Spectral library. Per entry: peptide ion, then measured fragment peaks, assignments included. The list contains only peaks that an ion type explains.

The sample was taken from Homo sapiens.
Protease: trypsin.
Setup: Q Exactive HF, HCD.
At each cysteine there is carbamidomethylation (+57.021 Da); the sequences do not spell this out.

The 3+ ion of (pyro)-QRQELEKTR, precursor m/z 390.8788
pic 84.045 / 37 = a1+
pic 84.082 / 35 = imm. K-NH3
pic 86.097 / 100 = imm. L/I
pic 101.072 / 3 = imm. Q
pic 102.056 / 55 = imm. E
pic 112.088 / 8 = imm. R-NH3
pic 158.092 / 2 = y1-NH3+
pic 175.120 / 28 = y1+
pic 194.121 / 7 = y3-NH3++
pic 202.635 / 7 = y3++
pic 254.612 / 14 = b4-NH3++
pic 263.125 / 7 = b4++
pic 268.141 / 11 = b2+
pic 276.168 / 37 = y2+
pic 323.697 / 12 = y5++
pic 379.215 / 4 = y6-H2O++
pic 384.877 / 23 = prec-H2O+++
pic 396.200 / 26 = b3+
pic 404.263 / 54 = y3+
pic 443.737 / 5 = y7-NH3++
pic 497.248 / 20 = a4+
pic 515.297 / 20 = y4-H2O+
pic 525.244 / 93 = b4+
pic 533.306 / 50 = y4+
pic 610.336 / 3 = a5+
pic 638.329 / 25 = b5+
pic 646.392 / 8 = y5+
pic 739.375 / 6 = a6+
pic 767.366 / 11 = b6+
How sure: 0.99